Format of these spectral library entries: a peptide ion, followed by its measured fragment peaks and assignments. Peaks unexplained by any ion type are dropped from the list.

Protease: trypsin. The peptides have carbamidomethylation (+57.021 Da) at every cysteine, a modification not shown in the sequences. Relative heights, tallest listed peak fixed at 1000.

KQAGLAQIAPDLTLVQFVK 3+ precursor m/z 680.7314
120.081 : 271 "b2-H2O++",
130.091 : 92 "y1-NH3",
349.202 : 152 "b7++",
405.738 : 181 "b8++",
498.307 : 214 "b5",
569.336 : 181 "b6",
620.383 : 225 "y5",
697.397 : 1000 "b7",
733.447 : 187 "y6",
810.481 : 362 "b8",
834.498 : 123 "y7",
881.527 : 795 "b9",
961.546 : 244 "b10-NH3",
1062.624 : 150 "y9",
1093.620 : 61 "b11",
1159.682 : 132 "y10",
1230.673 : 182 "y11"
Chance of being right: 0.99

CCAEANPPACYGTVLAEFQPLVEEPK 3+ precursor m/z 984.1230
321.072 : 268 "b2",
392.101 : 268 "b3",
521.156 : 268 "b4",
568.293 : 357 "int(PLVEE)",
601.315 : 179 "y5",
689.203 : 241 "b6-NH3",
706.234 : 987 "b6",
800.411 : 179 "y14++",
803.258 : 179 "b7",
811.468 : 1000 "y7",
939.543 : 179 "y8",
1086.593 : 916 "y9",
1123.065 : 447 "y20++",
1215.650 : 714 "y10",
1286.668 : 447 "y11",
1306.663 : 536 "y24-H2O++",
1399.722 : 554 "y12"
Chance of being right: 0.99